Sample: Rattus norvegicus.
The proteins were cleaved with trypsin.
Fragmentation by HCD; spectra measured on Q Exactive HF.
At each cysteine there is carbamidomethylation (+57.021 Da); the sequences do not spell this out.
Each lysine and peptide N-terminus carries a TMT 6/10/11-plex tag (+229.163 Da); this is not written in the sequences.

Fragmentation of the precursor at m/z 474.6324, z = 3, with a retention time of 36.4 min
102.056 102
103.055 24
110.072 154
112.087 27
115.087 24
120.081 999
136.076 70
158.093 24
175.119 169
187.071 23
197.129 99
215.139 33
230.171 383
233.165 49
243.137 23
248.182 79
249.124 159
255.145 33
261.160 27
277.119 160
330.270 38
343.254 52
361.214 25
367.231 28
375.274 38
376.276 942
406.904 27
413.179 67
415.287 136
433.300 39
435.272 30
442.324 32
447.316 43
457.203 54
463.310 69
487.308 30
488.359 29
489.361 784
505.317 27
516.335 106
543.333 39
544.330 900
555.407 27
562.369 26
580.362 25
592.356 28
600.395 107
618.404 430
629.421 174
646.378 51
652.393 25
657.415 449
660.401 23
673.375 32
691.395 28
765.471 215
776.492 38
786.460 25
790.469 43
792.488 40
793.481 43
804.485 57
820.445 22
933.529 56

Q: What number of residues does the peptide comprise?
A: 8 amino acid residues.

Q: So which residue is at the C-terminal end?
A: It is lysine (K).

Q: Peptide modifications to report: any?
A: No, none.

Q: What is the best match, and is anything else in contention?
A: ISNFLLEK
Confidence: near certain, 99%
Not ruled out: none

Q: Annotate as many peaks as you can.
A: imm E = 102.06 | imm F = 120.08 | intact tag = 230.17 | FL-CO internal = 233.17 | FL internal = 261.16 | b1 = 343.25 | y1 = 376.28 | y2-H2O = 487.31 | y2 = 505.32 | a3 = 516.34 | b3 = 544.33 | y3-H2O = 600.40 | y3 = 618.40 | b4 = 691.40 | a5 = 776.49 | b5-H2O = 786.46 | b5 = 804.49

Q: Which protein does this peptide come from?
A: Unconventional myosin-Ie (Myo1e, Q63356), residues 189 to 196; it is shared, with other genes numbering 1.

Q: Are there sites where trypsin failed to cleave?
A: No missed cleavages.